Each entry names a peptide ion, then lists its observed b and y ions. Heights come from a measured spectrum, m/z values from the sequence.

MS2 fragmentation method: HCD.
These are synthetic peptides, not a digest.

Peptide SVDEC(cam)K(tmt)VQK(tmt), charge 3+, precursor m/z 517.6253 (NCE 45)
mz[187.108] = 579 "b2"
mz[302.135] = 220 "b3"
mz[376.276] = 999 "y1"
mz[431.177] = 20 "b4"
mz[480.834] = 190 "y4^2+"
mz[504.334] = 839 "y2"
mz[560.849] = 180 "y5^2+"
mz[603.403] = 430 "y3"
mz[625.371] = 110 "y6^2+"
mz[682.884] = 190 "y7^2+"

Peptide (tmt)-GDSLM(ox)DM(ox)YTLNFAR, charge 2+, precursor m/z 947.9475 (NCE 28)
mz[175.119] = 48 "y1"
mz[402.219] = 143 "b2"
mz[602.335] = 24 "b4"
mz[864.397] = 71 "b6"
mz[884.462] = 999 "y7"
mz[1031.498] = 48 "y8"

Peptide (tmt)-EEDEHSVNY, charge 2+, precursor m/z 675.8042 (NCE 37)
mz[182.081] = 20 "y1"
mz[296.124] = 50 "y2"
mz[359.213] = 30 "b1"
mz[435.196] = 490 "b5^2+"
mz[478.712] = 390 "b6^2+"
mz[488.255] = 50 "b2"
mz[528.246] = 20 "b7^2+"
mz[585.267] = 50 "b8^2+"
mz[603.282] = 599 "b3"
mz[732.325] = 999 "b4"
mz[869.384] = 80 "b5"
mz[956.416] = 40 "b6"

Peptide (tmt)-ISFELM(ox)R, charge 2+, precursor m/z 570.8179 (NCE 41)
mz[175.119] = 589 "y1"
mz[343.254] = 280 "b1"
mz[430.286] = 300 "b2"
mz[435.238] = 10 "y3"
mz[577.355] = 370 "b3"
mz[706.397] = 999 "b4"
mz[819.481] = 220 "b5"

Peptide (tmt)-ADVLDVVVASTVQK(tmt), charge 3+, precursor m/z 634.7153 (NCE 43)
mz[301.207] = 40 "b1"
mz[376.276] = 280 "y1"
mz[416.234] = 110 "b2"
mz[504.334] = 380 "y2"
mz[515.303] = 150 "b3"
mz[603.403] = 140 "y3"
mz[628.387] = 80 "b4"
mz[704.450] = 50 "y4"
mz[743.414] = 999 "b5"
mz[791.482] = 90 "y5"
mz[842.482] = 549 "b6"
mz[862.520] = 70 "y6"
mz[941.551] = 250 "b7"
mz[1040.619] = 20 "b8"

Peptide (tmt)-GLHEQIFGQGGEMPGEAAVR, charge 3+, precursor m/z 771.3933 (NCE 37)
mz[175.119] = 160 "y1"
mz[269.171] = 180 "b3^2+"
mz[274.187] = 10 "y2"
mz[287.192] = 30 "b1"
mz[333.692] = 300 "b4^2+"
mz[345.224] = 10 "y3"
mz[350.193] = 40 "y7^2+"
mz[397.722] = 999 "b5^2+"
mz[400.276] = 150 "b2"
mz[416.262] = 110 "y4"
mz[454.264] = 200 "b6^2+"
mz[527.798] = 40 "b7^2+"
mz[537.335] = 210 "b3"
mz[545.304] = 20 "y5"
mz[556.309] = 40 "b8^2+"
mz[602.326] = 70 "y6"
mz[620.338] = 20 "b9^2+"
mz[648.849] = 30 "b10^2+"
mz[666.377] = 290 "b4"
mz[677.359] = 20 "b11^2+"
mz[699.378] = 400 "y7"
mz[741.881] = 10 "b12^2+"
mz[794.436] = 220 "b5"
mz[830.419] = 150 "y8"
mz[907.520] = 80 "b6"
mz[959.461] = 40 "y9"
mz[1016.483] = 90 "y10"
mz[1054.588] = 40 "b7"
mz[1073.504] = 250 "y11"
mz[1111.610] = 30 "b8"
mz[1201.563] = 40 "y12"
mz[1258.584] = 170 "y13"
mz[1405.653] = 110 "y14"
mz[1518.737] = 10 "y15"

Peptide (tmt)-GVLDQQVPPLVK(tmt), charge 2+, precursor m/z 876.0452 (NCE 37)
mz[287.192] = 90 "b1"
mz[376.276] = 290 "y1"
mz[386.260] = 180 "b2"
mz[475.344] = 150 "y2"
mz[499.344] = 120 "b3"
mz[588.428] = 60 "y3"
mz[614.371] = 470 "b4"
mz[685.481] = 210 "y4"
mz[742.430] = 190 "b5"
mz[782.534] = 999 "y5"
mz[870.488] = 599 "b6"
mz[881.602] = 70 "y6"
mz[969.557] = 340 "b7"
mz[1009.661] = 10 "y7"
mz[1137.719] = 20 "y8"
mz[1276.746] = 20 "b10"
mz[1375.815] = 20 "b11"

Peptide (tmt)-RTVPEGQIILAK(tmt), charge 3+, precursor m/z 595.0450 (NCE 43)
mz[193.639] = 20 "b1^2+"
mz[244.163] = 40 "b2^2+"
mz[293.697] = 40 "b3^2+"
mz[342.224] = 50 "b4^2+"
mz[376.276] = 609 "y1"
mz[386.271] = 70 "b1"
mz[406.745] = 190 "b5^2+"
mz[435.256] = 190 "b6^2+"
mz[447.313] = 979 "y2"
mz[487.319] = 40 "b2"
mz[499.285] = 999 "b7^2+"
mz[555.827] = 180 "b8^2+"
mz[560.397] = 819 "y3"
mz[586.387] = 80 "b3"
mz[612.369] = 40 "b9^2+"
mz[673.481] = 320 "y4"
mz[786.565] = 50 "y5"
mz[812.483] = 100 "b5"
mz[869.504] = 190 "b6"
mz[997.563] = 280 "b7"
mz[1110.647] = 40 "b8"
mz[1223.731] = 10 "b9"